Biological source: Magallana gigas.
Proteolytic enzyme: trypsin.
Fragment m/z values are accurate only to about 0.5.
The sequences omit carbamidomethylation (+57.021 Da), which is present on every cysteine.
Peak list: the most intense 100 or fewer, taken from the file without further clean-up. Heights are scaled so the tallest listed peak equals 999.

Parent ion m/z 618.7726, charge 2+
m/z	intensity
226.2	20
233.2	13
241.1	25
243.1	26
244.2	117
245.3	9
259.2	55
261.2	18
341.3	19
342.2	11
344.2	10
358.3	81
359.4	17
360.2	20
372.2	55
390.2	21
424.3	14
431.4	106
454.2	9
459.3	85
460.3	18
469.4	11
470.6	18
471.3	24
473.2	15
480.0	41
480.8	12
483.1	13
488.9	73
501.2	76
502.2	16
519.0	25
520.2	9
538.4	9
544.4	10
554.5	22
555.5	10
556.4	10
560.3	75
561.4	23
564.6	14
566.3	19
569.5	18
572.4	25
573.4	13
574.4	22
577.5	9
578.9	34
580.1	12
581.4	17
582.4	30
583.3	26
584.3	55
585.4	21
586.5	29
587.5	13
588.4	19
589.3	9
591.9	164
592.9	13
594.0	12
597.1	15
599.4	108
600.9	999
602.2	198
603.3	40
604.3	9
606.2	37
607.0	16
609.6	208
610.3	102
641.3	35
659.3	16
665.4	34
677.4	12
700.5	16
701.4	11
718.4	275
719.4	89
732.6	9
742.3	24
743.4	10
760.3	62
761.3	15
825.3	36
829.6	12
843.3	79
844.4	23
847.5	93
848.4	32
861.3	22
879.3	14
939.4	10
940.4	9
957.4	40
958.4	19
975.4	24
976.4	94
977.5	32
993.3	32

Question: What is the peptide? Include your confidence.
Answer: EMEETGTTNPK [0.99]

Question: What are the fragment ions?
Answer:
- 226.2: y2-H2O
- 243.1: b2-H2O
- 244.2: y2
- 358.3: y3
- 359.4: y3 isotope
- 372.2: b3-H2O
- 390.2: b3
- 459.3: y4
- 460.3: y4 isotope
- 488.9: y9(2+)
- 501.2: b4-H2O
- 502.2: b4-H2O isotope
- 554.5: y10(2+)
- 560.3: y5
- 561.4: y5 isotope
- 599.4: y6-H2O
- 609.6: prec-H2O(2+)
- 718.4: y7
- 719.4: y7 isotope
- 760.3: b7-H2O
- 761.3: b7-H2O isotope
- 847.5: y8
- 848.4: y8 isotope
- 861.3: b8-H2O
- 975.4: b9-H2O
- 976.4: y9 or b9-NH3
- 993.3: b9

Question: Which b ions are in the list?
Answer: b3 and b9.

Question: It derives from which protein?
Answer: Class II aldolase/adducin N-terminal domain-containing protein (A0A8W8IMS4), residues 440 to 450 (shared; other genes: 1).

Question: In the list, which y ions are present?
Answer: y2, y3, y4, y5, y7, y8, y9 and y10.